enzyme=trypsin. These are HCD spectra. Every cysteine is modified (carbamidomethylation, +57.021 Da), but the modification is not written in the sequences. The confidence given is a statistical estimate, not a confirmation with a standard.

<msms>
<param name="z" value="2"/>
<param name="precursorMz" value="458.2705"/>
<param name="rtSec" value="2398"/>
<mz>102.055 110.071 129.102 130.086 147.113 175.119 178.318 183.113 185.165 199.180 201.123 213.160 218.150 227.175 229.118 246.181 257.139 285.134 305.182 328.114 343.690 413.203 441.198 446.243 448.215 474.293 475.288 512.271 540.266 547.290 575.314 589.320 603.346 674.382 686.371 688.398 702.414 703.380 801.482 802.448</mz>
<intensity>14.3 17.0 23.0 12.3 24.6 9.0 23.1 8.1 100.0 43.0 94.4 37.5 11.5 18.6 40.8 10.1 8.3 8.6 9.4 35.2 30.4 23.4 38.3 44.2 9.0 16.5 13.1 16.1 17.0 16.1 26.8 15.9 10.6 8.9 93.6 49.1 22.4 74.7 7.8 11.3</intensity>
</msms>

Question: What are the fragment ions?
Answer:
147.113: y1 +K
446.243: y4 +PAM
547.290: y5 +T
703.380: y7 +GV
802.448: y8 +V
213.160: b2 +LV
129.102: y1-H2O
130.086: y1-NH3
185.165: a2

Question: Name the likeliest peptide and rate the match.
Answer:
  LVGVTPAMK (0.99)

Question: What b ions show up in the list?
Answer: b2.